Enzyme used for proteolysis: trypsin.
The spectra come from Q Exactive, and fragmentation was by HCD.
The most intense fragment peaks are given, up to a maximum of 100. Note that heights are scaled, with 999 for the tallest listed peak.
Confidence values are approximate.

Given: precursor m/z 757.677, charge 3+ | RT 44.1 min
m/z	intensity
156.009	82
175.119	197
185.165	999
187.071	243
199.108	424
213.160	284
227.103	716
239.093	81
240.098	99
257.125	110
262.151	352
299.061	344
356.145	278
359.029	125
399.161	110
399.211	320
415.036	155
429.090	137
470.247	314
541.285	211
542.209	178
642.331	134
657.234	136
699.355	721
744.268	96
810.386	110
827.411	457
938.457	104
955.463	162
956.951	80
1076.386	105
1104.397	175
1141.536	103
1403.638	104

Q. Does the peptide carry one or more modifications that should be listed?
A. No modifications to list.

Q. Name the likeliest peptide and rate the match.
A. VLPEEGEDSSSGEQQGTAAHSR
Posterior probability: 99%

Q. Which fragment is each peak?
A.
y1: 175.119
y2: 262.151
y3: 399.211
y4: 470.247
y5: 541.285
y6: 642.331
y7: 699.355
y8: 827.411
y9: 955.463
y11: 1141.536
b2: 213.160
y8-NH3: 810.386
a2: 185.165
EG internal: 187.071
PE-CO internal: 199.108
PE internal: 227.103
QQ internal: 257.125
PEE internal: 356.145
PEEGE internal: 542.209
PEEGED internal: 657.234

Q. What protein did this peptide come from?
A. Mitochondrial glycoprotein-like protein (LtaPh_0508100, A0A640K9L5, Leishmania tarentolae), residues 239 to 260.